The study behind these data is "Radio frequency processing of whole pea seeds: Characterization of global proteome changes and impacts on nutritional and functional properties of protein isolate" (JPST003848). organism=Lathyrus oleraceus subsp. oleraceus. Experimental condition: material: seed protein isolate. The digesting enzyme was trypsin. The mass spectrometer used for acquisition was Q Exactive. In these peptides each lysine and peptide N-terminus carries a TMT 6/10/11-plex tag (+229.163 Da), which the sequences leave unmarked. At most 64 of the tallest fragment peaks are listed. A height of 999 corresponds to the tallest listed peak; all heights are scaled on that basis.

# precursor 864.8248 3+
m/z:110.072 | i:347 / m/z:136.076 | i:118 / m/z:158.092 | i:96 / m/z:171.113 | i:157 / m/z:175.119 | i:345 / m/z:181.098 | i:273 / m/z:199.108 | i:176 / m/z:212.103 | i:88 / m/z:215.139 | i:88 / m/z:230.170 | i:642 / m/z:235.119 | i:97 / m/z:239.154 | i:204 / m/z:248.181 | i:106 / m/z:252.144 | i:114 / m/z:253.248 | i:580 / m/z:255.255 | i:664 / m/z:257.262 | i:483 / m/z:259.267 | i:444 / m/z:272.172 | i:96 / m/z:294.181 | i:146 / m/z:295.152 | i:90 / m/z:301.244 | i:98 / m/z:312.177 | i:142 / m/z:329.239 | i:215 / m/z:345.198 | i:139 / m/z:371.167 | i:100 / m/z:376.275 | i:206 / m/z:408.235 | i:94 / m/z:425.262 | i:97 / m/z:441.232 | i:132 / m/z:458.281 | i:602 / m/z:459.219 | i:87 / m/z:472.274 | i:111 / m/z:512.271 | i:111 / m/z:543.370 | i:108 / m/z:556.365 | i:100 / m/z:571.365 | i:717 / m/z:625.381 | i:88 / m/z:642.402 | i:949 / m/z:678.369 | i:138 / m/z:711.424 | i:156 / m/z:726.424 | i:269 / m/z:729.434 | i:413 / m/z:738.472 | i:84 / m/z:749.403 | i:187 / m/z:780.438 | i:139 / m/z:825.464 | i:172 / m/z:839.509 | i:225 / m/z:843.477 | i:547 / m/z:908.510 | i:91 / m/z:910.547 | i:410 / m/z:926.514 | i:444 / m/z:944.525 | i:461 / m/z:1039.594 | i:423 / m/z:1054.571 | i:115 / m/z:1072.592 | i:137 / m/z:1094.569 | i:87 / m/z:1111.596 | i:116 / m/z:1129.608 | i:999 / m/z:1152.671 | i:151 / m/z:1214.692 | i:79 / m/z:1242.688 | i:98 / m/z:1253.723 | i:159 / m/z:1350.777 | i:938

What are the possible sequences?
VELASNTQGLPTLEALTTVLHR, 99%

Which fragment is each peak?
* 110.072 = imm H
* 158.092 = y1-NH3
* 171.113 = internal GL
* 175.119 = y1
* 181.098 = internal PT-H2O
* 199.108 = internal PT
* 215.139 = internal TL
* 230.170 = whole tag
* 295.152 = y2-NH3
* 301.244 = a1
* 312.177 = y2
* 329.239 = b1
* 408.235 = y3-NH3
* 425.262 = y3
* 441.232 = internal PTLE
* 458.281 = b2
* 512.271 = internal PTLEA
* 543.370 = a3
* 571.365 = b3
* 625.381 = y5
* 642.402 = b4
* 711.424 = b5-H2O
* 726.424 = y6
* 729.434 = b5
* 825.464 = b6-H2O
* 839.509 = y7
* 843.477 = b6
* 910.547 = y8
* 926.514 = b7-H2O
* 944.525 = b7
* 1039.594 = y9
* 1054.571 = b8-H2O
* 1072.592 = b8
* 1111.596 = b9-H2O
* 1129.608 = b9
* 1152.671 = y10
* 1214.692 = a10
* 1242.688 = b10
* 1253.723 = y11
* 1350.777 = y12

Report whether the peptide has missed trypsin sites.
There are none.

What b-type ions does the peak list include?
b1, b2, b3, b4, b5, b6, b7, b8, b9 and b10.